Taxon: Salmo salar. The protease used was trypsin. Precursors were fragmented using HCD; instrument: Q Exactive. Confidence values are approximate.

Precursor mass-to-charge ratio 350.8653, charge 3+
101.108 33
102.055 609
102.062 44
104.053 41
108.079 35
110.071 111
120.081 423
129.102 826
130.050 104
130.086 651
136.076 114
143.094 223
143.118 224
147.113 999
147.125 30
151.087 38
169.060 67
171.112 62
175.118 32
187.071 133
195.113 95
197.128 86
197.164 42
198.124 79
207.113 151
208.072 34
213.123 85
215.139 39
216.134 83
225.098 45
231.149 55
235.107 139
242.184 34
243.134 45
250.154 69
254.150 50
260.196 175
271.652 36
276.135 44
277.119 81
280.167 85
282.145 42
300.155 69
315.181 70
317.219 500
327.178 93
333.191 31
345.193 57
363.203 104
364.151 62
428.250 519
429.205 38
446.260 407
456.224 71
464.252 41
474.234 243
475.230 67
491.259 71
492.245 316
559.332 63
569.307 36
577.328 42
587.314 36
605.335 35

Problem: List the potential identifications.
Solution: KSFEIEGLK
Conf.: 0.99

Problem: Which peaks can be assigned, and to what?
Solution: 147.113 is y1; 260.196 is y2; 317.219 is y3; 446.260 is y4; 216.134 is b2; 363.203 is b3; 492.245 is b4; 605.335 is b5; 129.102 is y1-H2O; 130.086 is y1-NH3; 242.184 is y2-H2O; 428.250 is y4-H2O; 198.124 is b2-H2O; 474.234 is b4-H2O; 587.314 is b5-H2O; 101.108 is a1; 464.252 is a4; 345.193 is p-NH3(3+); 143.118 is int. GL-CO; 169.060 is int. EG-H2O; 171.112 is int. GL; 187.071 is int. EG; 207.113 is int. SF-CO; 215.139 is int. EI-CO; 235.107 is int. SF; 243.134 is int. EI; 277.119 is int. FE; 282.145 is int. IEG-H2O; 300.155 is int. IEG; 364.151 is int. SFE; 102.055 is immonium E; 120.081 is immonium F

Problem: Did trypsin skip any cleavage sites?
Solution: Yes: after K1 (1 in all).